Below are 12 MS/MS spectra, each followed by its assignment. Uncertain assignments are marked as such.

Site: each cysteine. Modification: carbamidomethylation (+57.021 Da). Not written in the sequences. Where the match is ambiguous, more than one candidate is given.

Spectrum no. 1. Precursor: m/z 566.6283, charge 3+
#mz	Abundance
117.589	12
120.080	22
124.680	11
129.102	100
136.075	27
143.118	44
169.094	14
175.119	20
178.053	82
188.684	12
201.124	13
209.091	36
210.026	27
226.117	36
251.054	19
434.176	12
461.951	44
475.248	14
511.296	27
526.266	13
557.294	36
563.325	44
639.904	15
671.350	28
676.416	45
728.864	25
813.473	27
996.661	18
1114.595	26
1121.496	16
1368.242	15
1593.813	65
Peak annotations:
175.12 → y1 +R
563.33 → y4 +QFL
676.42 → y5 +I
813.47 → y6 +H
557.29 → y9²⁺ +GQD
671.35 → y11²⁺ +DL
226.12 → b2-NH3
120.08 → imm. F
Suggested sequence: NKNDLGQDHIQFLR [90%]
Molecular formula: C73H116N24O23 | Share of listed intensity explained: 27% | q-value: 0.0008 | Order taken from the database: N1-N3, D4-L5, G6-D8, Q11-L13

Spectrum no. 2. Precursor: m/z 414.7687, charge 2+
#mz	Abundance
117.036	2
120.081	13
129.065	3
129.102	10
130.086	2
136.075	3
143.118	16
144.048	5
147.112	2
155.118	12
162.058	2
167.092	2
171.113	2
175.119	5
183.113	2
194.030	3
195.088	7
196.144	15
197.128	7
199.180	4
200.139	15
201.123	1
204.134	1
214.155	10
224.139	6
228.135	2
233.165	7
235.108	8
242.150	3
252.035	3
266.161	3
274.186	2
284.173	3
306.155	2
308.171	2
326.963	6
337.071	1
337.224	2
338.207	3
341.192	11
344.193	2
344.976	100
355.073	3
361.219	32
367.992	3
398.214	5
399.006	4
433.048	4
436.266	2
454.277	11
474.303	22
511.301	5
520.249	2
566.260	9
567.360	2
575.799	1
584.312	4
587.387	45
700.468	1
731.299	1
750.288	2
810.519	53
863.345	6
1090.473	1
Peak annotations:
175.12 → y1 +R
274.19 → y2 +V
361.22 → y3 +S
474.30 → y4 +I
587.39 → y5 +L
700.47 → y6 +I
242.15 → b2 +QI
344.19 → y3-NH3
224.14 → b2-H2O
337.22 → b3-H2O
338.21 → b3-NH3
214.16 → a2
Suggested sequence: QILISVR [99%]
Molecular formula: C37H69N11O10 | Share of listed intensity explained: 25% | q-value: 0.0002 | Order taken from the database: none

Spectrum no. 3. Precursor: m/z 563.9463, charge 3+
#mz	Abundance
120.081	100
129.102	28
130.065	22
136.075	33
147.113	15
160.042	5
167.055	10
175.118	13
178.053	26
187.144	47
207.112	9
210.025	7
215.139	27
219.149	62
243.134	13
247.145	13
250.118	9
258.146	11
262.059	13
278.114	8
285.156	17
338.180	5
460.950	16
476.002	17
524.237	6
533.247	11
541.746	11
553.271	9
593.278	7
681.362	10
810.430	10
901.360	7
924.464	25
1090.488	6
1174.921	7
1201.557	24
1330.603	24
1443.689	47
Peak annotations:
175.12 → y1 +R
338.18 → y2 +Y
553.27 → y4 +NT
681.36 → y5 +K
924.46 → y7 +NE
1201.56 → y9 +NY
1330.60 → y10 +E
1443.69 → y11 +I
247.15 → b2 +FV
219.15 → a2
215.14 → internal IE-CO
243.13 → internal IE
250.12 → internal NY-CO
258.15 → internal EK
278.11 → internal NY
120.08 → imm. F
136.08 → imm. Y
Suggested sequence: FVIENYNEKNTYR [99%]
Molecular formula: C76H112N20O24 | Share of listed intensity explained: 59% | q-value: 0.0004 | Order taken from the database: F1-V2, N5-Y6, N7-E8, N10-T11

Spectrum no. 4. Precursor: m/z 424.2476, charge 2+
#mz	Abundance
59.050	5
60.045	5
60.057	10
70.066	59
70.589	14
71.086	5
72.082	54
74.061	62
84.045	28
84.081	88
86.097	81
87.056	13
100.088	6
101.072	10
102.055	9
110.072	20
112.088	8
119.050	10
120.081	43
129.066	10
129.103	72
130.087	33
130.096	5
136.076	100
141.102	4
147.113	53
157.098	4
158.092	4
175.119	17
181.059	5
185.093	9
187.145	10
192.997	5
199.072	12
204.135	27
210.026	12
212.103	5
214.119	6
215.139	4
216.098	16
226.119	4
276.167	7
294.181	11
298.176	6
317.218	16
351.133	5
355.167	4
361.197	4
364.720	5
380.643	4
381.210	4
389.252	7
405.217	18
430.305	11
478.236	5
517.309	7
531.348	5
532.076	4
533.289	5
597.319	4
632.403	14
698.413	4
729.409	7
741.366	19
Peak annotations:
147.11 → y1 +K
204.14 → y2 +G
317.22 → y3 +L
430.31 → y4 +L
531.35 → y5 +T
632.40 → y6 +T
216.10 → b2 +TN
129.10 → y1-H2O
130.09 → y1-NH3
729.41 → y7-NH3
364.72 → y7-H2O²⁺
199.07 → b2-NH3
74.06 → a1
84.08 → imm. K-NH3
86.10 → imm. L/I
87.06 → imm. N
Suggested sequence: TNTTLLGK [99%]
Molecular formula: C36H66N10O13 | Share of listed intensity explained: 46% | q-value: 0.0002 | Order taken from the database: T1-N2

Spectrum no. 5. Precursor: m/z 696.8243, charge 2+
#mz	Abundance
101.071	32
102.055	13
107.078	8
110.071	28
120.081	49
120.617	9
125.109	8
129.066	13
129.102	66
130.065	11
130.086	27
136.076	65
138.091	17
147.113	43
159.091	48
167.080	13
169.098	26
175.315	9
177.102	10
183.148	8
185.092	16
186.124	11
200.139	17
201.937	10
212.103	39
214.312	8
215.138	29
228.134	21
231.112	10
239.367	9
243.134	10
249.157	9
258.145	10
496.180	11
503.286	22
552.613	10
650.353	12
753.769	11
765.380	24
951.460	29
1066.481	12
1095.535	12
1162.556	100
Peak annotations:
147.11 → y1 +K
503.29 → y4 +EQV
650.35 → y5 +F
765.38 → y6 +D
951.46 → y7 +W
1162.56 → y9 +PN
129.10 → y1-H2O
130.09 → y1-NH3
102.06 → a1
101.07 → imm. Q
120.08 → imm. F
159.09 → imm. W
Suggested sequence: ETPNWDFEQVK [99%]
Molecular formula: C63H89N15O21 | Share of listed intensity explained: 49% | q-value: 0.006 | Order taken from the database: E1-T2, P3-N4, E8-V10

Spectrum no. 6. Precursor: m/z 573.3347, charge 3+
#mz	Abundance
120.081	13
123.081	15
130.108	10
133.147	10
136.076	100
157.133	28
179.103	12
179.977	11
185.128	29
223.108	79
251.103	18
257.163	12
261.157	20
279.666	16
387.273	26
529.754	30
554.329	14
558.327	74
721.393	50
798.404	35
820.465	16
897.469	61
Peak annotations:
261.16 → y2 +NK
279.67 → y5²⁺ +PSI
721.39 → y6 +Y
820.47 → y7 +V
185.13 → b2 +AL
558.33 → b5 +YPL
157.13 → a2
136.08 → imm. Y
Suggested sequence: ALYPLLNLVYPSINK [90%]
Molecular formula: C83H132N18O21 | Share of listed intensity explained: 49% | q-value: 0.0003 | Order taken from the database: A1-L2, Y3-L5, L6-L8, P11-I13, N14-K15

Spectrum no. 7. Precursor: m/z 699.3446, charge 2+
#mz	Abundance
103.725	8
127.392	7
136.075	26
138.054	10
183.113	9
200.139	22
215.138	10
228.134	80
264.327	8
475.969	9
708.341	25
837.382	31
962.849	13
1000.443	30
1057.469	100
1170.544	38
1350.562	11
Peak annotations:
708.34 → y6
837.38 → y7 +E
1000.44 → y8 +Y
1057.47 → y9 +G
1170.54 → y10 +L
228.13 → b2 +LN
200.14 → a2
136.08 → imm. Y
Suggested sequence: LNLGYENANSFR [90%]
Molecular formula: C61H92N18O20 | Share of listed intensity explained: 81% | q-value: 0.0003 | Order taken from the database: L1-N2, N7-R12

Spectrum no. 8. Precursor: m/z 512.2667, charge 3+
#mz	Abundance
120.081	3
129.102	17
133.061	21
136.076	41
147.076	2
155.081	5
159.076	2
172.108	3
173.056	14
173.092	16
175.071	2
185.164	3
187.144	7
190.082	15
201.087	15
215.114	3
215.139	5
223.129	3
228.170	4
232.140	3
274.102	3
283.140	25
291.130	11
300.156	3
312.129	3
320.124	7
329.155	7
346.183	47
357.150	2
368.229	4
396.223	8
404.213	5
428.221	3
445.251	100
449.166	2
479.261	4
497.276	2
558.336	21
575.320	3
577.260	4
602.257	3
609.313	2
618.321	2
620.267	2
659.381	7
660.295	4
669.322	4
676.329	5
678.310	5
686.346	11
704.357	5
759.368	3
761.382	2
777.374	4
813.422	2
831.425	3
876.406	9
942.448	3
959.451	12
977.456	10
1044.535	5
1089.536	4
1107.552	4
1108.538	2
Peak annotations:
404.21 → y4
618.32 → y11²⁺
201.09 → b2 +EA
300.16 → b3 +V
577.26 → b5 +NY
761.38 → b7 +AL
129.10 → y1-H2O
609.31 → y11-H2O²⁺
173.09 → a2
136.08 → imm. Y
Suggested sequence: EAVNYALQNKADAK [90%]
Molecular formula: C66H107N19O23 | Share of listed intensity explained: 19% | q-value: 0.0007 | Order taken from the database: E1-A2, N4-Y5, A6-L7, Q8-K10, A11-K14

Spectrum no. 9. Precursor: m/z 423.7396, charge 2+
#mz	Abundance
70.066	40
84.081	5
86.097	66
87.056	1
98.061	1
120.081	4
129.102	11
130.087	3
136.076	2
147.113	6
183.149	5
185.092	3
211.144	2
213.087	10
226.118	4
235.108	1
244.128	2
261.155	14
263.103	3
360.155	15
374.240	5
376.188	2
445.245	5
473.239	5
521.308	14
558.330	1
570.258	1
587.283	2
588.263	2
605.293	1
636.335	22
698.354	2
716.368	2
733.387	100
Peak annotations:
147.11 → y1 +K
261.16 → y2 +N
374.24 → y3 +I
521.31 → y4 +F
636.34 → y5 +D
733.39 → y6 +P
211.14 → b2 +LP
473.24 → b4 +DF
129.10 → y1-H2O
130.09 → y1-NH3
244.13 → y2-NH3
183.15 → a2
445.25 → a4
185.09 → internal PD-CO
213.09 → internal PD
235.11 → internal DF-CO
263.10 → internal DF
360.16 → internal PDF
376.19 → internal DFI
587.28 → internal PDFIN
70.07 → imm. P
84.08 → imm. K-NH3
86.10 → imm. L/I
87.06 → imm. N
120.08 → imm. F
Suggested sequence: LPDFINK [99%]
Molecular formula: C40H63N9O11 | Share of listed intensity explained: 96% | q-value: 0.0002 | Order taken from the database: none

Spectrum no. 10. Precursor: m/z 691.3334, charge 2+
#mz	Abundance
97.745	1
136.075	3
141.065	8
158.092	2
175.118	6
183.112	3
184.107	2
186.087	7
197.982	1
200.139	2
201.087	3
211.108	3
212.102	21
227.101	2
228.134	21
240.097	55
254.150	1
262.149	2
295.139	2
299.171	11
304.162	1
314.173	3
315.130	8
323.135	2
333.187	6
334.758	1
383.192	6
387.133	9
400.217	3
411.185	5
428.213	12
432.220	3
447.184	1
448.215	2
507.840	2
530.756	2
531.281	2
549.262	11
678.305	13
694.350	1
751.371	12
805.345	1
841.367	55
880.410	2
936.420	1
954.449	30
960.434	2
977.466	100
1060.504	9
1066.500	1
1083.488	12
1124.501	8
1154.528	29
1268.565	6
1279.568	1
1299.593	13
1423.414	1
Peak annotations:
175.12 → y1 +R
262.15 → y2 +S
333.19 → y3 +A
448.22 → y4 +D
549.26 → y5 +T
678.31 → y6 +E
841.37 → y7 +Y
954.45 → y8 +I
1083.49 → y9 +E
1154.53 → y10 +A
1268.57 → y11 +N
228.13 → b2 +IN
299.17 → b3 +A
428.21 → b4 +E
158.09 → y1-NH3
211.11 → b2-NH3
411.19 → b4-NH3
200.14 → a2
400.22 → a4
186.09 → internal NA
201.09 → internal AE
314.17 → internal AEI
315.13 → internal NAE
136.08 → imm. Y
Suggested sequence: INAEIYETDASR [65%] / LNAEIYETDASR [35%]
I/L variants: identical fragment masses.

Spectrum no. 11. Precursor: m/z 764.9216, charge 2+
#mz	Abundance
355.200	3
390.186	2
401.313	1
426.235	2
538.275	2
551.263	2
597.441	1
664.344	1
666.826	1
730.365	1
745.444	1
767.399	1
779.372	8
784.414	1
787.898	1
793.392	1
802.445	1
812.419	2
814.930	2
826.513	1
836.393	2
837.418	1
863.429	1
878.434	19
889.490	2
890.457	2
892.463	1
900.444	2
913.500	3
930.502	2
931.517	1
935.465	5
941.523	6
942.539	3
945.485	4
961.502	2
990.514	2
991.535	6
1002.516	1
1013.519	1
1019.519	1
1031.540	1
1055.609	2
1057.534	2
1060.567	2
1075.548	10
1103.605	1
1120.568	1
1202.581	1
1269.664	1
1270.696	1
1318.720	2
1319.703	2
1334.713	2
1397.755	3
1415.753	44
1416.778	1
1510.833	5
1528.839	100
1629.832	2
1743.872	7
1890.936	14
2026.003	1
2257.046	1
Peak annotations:
802.45 → y7
889.49 → y8 +S
990.51 → y9 +T
1103.61 → y10 +L
1318.72 → y13 +GGT
1415.75 → y14 +P
426.24 → b5
784.41 → b9
1269.66 → b13
1397.76 → y14-H2O
1528.84 → precursor
Suggested sequence: IPGGTLTSGIDAWLK [99%]
Molecular formula: C70H113N17O21 | Share of listed intensity explained: 51% | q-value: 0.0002 | Order taken from the database: G3-T5, I10-W13, L14-K15

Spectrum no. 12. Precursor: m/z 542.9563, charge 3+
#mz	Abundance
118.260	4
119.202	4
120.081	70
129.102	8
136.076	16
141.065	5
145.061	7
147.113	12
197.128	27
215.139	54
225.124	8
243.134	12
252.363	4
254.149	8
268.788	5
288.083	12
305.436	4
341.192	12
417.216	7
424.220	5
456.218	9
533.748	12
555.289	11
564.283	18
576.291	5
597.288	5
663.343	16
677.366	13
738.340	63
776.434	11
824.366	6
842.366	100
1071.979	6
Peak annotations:
147.11 → y1 +K
738.34 → y7
197.13 → b2 +VP
254.15 → b3 +G
663.34 → b6 +VYF
776.43 → b7 +L
129.10 → y1-H2O
145.06 → internal GS
424.22 → internal YFL
564.28 → internal PGVYF
677.37 → internal PGVYFL
120.08 → imm. F
136.08 → imm. Y
Suggested sequence: VPGVYFLLGGSNFEK [90%]
Molecular formula: C78H115N17O21 | Share of listed intensity explained: 49% | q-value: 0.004 | Order taken from the database: V1-P2, V4-F6, G9-E14

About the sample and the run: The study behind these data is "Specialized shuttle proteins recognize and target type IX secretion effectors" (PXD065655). The biological source of the sample is Flavobacterium johnsoniae. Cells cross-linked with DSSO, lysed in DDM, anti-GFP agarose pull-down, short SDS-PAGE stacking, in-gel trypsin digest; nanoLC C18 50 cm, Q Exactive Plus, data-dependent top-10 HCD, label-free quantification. enzyme=trypsin. The instrument in this experiment was Q Exactive Plus. Fragments with a clear isotope pattern were recalculated as singly charged ions.